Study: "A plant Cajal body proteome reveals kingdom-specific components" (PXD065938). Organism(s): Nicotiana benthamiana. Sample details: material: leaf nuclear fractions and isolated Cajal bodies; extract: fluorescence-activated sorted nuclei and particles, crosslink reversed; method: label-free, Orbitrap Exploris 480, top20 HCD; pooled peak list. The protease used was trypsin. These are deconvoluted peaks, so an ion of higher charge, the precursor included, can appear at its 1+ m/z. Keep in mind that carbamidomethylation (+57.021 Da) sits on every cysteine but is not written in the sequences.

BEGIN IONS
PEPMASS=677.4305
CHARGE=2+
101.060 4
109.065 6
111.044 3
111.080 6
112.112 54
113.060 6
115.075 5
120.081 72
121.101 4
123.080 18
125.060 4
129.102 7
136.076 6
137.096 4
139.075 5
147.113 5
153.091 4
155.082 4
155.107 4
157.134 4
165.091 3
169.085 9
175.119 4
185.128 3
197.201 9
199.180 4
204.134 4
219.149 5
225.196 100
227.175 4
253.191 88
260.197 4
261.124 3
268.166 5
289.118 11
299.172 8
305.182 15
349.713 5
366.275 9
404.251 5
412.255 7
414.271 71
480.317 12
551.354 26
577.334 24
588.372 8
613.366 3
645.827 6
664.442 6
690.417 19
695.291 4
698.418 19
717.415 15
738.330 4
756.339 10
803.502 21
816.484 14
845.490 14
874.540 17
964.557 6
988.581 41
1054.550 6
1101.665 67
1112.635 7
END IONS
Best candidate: (+26)-ILLNALLYPGIK
Probability: 85%
Could also be: anything else [15%]
Mods: an acetaldehyde adduct on the N-terminus; Monoisotopic mass: 1352.8432 Da; Precursor mass error: +2.4 ppm; Bonds covered: 9 of 11; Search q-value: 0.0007; Stretches of unproven order: I1-L2, P9-G10
Assignments:
112.11: a1
129.10: y1-18
136.08: Imm-Y
147.11: y1
155.08: int PG
157.13: int AL-28
185.13: int AL
199.18: int LL-28
225.20: a2
227.18: int LL
253.19: b2
260.20: y2
261.12: int YP
268.17: int PGI
299.17: int LNA
366.28: b3
412.26: int LLNA
414.27: y4
480.32: b4
551.35: b5
577.33: y5
664.44: b6
690.42: y6
803.50: y7
874.54: y8
988.58: y9
1101.67: y10